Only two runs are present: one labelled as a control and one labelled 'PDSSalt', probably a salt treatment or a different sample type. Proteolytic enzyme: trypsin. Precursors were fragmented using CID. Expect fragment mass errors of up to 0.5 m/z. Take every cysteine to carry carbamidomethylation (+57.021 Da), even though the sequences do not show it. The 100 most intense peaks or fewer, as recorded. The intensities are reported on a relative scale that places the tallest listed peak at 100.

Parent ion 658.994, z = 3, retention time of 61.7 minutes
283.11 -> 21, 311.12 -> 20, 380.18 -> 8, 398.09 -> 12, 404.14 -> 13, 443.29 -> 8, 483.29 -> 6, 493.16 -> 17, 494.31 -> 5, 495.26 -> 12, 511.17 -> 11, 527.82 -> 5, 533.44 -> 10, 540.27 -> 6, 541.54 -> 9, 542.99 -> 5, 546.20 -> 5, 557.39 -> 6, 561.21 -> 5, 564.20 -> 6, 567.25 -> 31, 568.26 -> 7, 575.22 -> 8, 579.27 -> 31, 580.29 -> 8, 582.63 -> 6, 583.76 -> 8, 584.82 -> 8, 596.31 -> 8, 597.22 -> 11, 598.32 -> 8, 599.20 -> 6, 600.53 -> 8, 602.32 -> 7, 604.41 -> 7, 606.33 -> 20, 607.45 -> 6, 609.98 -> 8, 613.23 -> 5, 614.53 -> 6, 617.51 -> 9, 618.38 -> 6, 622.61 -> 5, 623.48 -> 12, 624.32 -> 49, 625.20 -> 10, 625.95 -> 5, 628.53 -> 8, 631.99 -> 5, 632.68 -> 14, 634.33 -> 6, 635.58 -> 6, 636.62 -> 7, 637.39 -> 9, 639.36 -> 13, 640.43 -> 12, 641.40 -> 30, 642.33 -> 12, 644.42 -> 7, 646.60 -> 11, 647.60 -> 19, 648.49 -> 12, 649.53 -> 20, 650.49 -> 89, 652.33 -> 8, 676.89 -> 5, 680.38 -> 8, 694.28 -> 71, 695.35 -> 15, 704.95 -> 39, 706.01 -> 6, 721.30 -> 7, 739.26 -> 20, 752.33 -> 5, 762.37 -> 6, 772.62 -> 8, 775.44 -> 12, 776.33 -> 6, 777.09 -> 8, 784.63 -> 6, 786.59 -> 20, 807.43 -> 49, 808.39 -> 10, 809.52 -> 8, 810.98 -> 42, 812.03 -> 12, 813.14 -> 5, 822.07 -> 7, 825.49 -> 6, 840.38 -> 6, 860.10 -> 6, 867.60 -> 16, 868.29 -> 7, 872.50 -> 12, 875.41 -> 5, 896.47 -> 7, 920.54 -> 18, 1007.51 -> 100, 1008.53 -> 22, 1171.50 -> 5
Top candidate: AGLIADAHGCLSELYATGR [confident]
Elemental formula: C84H135N25O28S
Intensity explained: 18%
Bond coverage: 10 of 18
Precursor neutral mass: 1973.960 Da
Residues the ladder does not order: A1-L3, D6-L11, G18-R19
Assigned peaks: 404.14 y4 | 540.27 b11++ | 567.25 y5 | 568.26 y5 isotope | 583.76 b12++ | 639.36 b13-H2O++ | 680.38 y6 | 704.95 b14++ | 775.44 y14++ | 786.59 b15++ | 810.98 y15++ | 822.07 b16++ | 867.60 y16++ | 872.50 b17++ | 896.47 y8